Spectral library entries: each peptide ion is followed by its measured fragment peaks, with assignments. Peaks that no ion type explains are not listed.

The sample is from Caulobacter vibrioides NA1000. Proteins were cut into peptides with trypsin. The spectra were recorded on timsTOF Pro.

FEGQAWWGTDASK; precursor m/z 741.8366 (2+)
(249.121 30) [a2]
(277.119 45) [b2]
(334.139 22) [b3]
(444.200 37) [int AWW]
(521.249 37) [y5]
(533.226 24) [b5]
(578.274 19) [y6]
(595.265 45) [y11-NH3++]
(764.357 100) [y7]
(950.446 80) [y8]
(1021.470 98) [y9]
Confidence in the match: 99%

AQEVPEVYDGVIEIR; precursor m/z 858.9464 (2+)
(200.102 5) [b2]
(311.138 5) [b3-H2O]
(329.146 68) [b3]
(400.220 20) [y3-NH3]
(411.184 3) [b4-NH3]
(417.244 8) [y3]
(428.213 65) [b4]
(530.332 4) [y4]
(636.288 3) [b6-H2O]
(636.836 3) [y11-NH3++]
(654.310 7) [b6]
(686.419 14) [y6]
(694.875 11) [y12++]
(725.383 4) [a7]
(753.372 4) [b7]
(801.439 4) [y7]
(850.433 7) [precursor-NH3++]
(964.510 11) [y8]
(1063.567 6) [y9]
(1289.673 100) [y11]
(1388.720 5) [y12]
(1389.733 7) [y12 M+1]
(1517.793 3) [y13]
Confidence in the match: 99%